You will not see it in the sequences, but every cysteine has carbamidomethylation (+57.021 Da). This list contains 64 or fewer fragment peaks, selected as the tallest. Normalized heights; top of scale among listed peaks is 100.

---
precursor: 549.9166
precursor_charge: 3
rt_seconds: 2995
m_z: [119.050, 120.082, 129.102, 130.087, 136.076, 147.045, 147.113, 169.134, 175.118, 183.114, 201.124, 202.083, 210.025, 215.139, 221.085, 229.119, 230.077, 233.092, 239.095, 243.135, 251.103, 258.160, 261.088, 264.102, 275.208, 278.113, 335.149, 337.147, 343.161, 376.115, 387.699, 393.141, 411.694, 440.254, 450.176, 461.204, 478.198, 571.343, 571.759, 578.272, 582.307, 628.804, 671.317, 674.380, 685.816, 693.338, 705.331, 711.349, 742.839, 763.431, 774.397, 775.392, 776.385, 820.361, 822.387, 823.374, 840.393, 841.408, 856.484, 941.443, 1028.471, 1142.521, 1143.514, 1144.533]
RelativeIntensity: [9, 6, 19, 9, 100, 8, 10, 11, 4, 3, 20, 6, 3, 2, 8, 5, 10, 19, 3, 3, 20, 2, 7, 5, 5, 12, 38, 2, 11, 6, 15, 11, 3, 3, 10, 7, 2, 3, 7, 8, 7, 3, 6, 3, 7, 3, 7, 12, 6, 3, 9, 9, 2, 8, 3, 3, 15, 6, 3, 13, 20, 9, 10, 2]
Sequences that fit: {"YNDLNSTEECFKK": 0.99}
Mods: only the fixed ones | Calculated monoisotopic mass: 1646.7246 Da | Mass error: +2.0 ppm | Explained intensity: 56% | Bonds covered: 11 of 12 | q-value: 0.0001 | Protein's organism: Helicobacter pylori | Neutral mass: 1646.728 Da | Residues the ladder does not order: C10-F11
What each peak is: 136.076 is immonium Y, 1028.471 is y8+, 201.124 is int. DL-CO, 129.102 is y1-H2O+, 840.393 is y6+, 941.443 is y7+, 711.349 is y5+, 278.113 is b2+, 393.141 is b3+, 343.161 is int. NDL, 147.113 is y1+, 230.077 is int. ND, 1142.521 is y9+, 130.087 is y1-NH3+, 571.759 is y9++, 582.307 is y4+, 685.816 is y11++, 261.088 is b2-NH3+, 120.082 is immonium F, 202.083 is int. NS, 742.839 is y12++, 376.115 is b3-NH3+, 275.208 is y2+, 229.119 is int. DL, 693.338 is y5-H2O+, 822.387 is y6-H2O+, 411.694 is y6-H2O++

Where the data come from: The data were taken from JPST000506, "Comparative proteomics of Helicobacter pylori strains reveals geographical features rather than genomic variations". Sample conditions: organism: Helicobacter pylori. Protease for the digest: trypsin.